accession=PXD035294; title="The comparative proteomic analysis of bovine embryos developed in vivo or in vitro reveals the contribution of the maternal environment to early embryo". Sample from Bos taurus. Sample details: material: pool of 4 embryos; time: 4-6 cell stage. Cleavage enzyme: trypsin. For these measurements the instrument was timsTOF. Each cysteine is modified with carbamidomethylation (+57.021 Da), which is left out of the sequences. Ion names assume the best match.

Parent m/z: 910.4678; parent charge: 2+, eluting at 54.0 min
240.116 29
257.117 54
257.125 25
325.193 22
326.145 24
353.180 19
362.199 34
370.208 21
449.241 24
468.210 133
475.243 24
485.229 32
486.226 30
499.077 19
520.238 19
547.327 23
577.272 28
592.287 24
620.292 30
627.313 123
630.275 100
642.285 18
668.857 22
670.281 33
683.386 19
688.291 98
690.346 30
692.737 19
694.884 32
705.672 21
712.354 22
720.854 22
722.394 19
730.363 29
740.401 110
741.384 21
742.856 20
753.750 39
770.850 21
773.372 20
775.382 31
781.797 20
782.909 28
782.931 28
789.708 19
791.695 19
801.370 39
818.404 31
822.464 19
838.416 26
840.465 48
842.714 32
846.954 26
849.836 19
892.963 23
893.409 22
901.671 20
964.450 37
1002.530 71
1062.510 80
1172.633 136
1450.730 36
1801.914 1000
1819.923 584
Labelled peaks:
| m/z | ion |
|---|---|
| 362.199 | y4 |
| 627.313 | y6 |
| 740.401 | y7 |
| 1002.530 | y9 |
| 1172.633 | y11 |
| 1450.730 | y13 |
| 257.125 | b2 |
| 370.208 | b3 |
| 485.229 | b4 |
| 818.404 | b7 |
| 722.394 | y7-H2O |
| 353.180 | b3-NH3 |
| 468.210 | b4-NH3 |
| 630.275 | b5-H2O |
| 688.291 | b6-NH3 |
| 801.370 | b7-NH3 |
| 964.450 | b8-NH3 |
| 1062.510 | b9-H2O |
| 720.854 | b12-H2O^2 |
| 1819.923 | precursor |
| 520.238 | int(QLDY) |
Candidates, best first:
1. QQLDYGIYVIHQAGSK (99%)
Molecular formula: C82H126N22O25; Monoisotopic mass: 1818.9264 Da; Precursor error: -3.0 ppm; Explained intensity: 46%; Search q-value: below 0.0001; Protein: Beta-1,4-galactosyltransferase (B4GALT4, F6RH18); Taxon: Bos taurus; Residues the ladder does not order: G6-I7, Y8-V9, H11-Q12, A13-K16